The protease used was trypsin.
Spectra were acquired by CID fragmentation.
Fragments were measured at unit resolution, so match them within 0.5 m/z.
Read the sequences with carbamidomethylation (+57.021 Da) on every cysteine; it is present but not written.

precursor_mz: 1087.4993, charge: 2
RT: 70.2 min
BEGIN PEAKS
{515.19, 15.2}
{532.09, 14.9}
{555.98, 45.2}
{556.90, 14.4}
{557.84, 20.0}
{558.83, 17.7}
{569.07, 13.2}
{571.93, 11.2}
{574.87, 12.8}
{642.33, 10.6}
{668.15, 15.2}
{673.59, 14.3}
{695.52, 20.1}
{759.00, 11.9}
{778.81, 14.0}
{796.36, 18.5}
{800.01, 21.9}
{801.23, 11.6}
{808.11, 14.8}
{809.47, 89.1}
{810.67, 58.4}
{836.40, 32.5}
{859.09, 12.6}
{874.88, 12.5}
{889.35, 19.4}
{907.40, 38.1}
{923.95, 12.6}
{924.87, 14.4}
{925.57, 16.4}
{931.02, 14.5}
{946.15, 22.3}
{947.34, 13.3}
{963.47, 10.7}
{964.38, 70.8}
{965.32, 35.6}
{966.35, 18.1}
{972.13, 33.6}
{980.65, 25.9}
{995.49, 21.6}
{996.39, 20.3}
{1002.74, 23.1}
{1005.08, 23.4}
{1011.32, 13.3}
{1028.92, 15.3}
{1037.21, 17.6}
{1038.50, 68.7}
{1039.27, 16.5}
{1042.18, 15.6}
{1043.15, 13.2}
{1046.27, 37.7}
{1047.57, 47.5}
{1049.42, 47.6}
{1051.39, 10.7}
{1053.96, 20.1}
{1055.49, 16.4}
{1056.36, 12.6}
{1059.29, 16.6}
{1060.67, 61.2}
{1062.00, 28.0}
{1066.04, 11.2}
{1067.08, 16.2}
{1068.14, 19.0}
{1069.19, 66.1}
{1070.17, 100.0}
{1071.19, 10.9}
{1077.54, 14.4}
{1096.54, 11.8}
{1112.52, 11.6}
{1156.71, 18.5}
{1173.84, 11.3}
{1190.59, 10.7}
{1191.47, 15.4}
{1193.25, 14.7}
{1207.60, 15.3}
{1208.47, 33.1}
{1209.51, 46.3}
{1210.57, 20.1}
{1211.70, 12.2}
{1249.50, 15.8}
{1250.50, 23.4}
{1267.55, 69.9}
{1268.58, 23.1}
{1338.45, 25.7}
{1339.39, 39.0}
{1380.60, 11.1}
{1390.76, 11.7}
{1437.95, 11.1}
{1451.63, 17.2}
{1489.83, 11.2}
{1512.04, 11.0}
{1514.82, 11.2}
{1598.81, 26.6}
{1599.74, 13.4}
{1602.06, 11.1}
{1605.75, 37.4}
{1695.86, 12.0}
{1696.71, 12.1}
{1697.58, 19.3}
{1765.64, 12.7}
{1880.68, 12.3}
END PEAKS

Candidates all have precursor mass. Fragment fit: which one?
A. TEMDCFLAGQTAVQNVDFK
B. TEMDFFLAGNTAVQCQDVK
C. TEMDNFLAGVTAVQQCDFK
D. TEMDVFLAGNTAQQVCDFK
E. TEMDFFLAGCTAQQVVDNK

Choice D (TEMDVFLAGNTAQQVCDFK). Looking at matched b and y ions, we get 9 for A, 5 for B, 12 for C, 22 for D and 5 for E.

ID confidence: 99%
Identified fragments:
  964.38 b9
  1267.55 y11
  907.40 b8
  1605.75 b15
  965.32 b9 13C
  836.40 b7
  1598.81 y14
  1338.45 y12
  1250.50 b12 or y11-NH3
  1268.58 y11 13C
  800.01 y14++
  995.49 y8
  1210.57 y10
  889.35 b8-H2O
  796.36 y6
  1451.63 y13
  1249.50 y11-H2O
  668.15 y5
  1599.74 y14 13C
  1211.70 y10 13C
  1096.54 y9